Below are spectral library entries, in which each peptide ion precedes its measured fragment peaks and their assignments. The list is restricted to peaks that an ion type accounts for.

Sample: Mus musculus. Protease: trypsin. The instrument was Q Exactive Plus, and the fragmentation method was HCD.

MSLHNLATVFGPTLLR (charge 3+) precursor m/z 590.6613
(803.474,100) [y7]
(656.406,99) [y6]
(599.388,70) [y5]
(175.119,46) [y1]
(850.426,36) [b8-H2O]
(300.198,28) [y5++]
(868.446,27) [b8]
(502.332,26) [y4]
(767.383,23) [b7]
(583.265,22) [b5]
(696.348,21) [b6]
(401.287,14) [y3]
(949.483,8) [b9-H2O]
Est. probability: 99%

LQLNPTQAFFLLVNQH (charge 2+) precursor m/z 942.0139
(242.148,100) [b2]
(1414.740,27) [y12]
(610.327,24) [y5]
(156.076,24) [y1]
(497.243,24) [y4]
(1017.550,21) [y8]
(225.122,20) [b2-NH3]
(355.232,18) [b3]
(723.411,17) [y6]
(1088.583,15) [y9]
(870.478,15) [y7]
(327.164,11) [internal PTQ]
(1397.717,9) [y12-NH3]
(469.274,9) [b4]
(356.190,9) [internal QLN]
(228.133,8) [internal LN]
(309.154,7) [internal PTQ-H2O]
(267.107,7) [y2-NH3]
(381.147,7) [y3-NH3]
(545.269,7) [internal PTQAF]
(1199.616,6) [y10-NH3]
(1528.781,6) [y13]
(452.247,6) [b4-NH3]
(214.153,6) [a2]
(708.376,6) [y12++ M+1]
(707.874,5) [y12++]
(284.134,5) [y2]
(1317.689,5) [y11]
(366.177,5) [internal AFF]
(1216.642,4) [y10]
(408.224,4) [internal FFL]
(266.123,4) [y2-H2O]
(479.264,4) [internal AFFL]
(199.107,4) [internal PT]
(1641.878,4) [y14]
(1396.727,4) [y12-H2O]
(171.112,4) [internal PT-CO]
(212.101,4) [internal NP]
(295.141,4) [internal FF]
(1071.558,4) [y9-NH3]
(243.110,4) [internal NQ]
Est. probability: 99%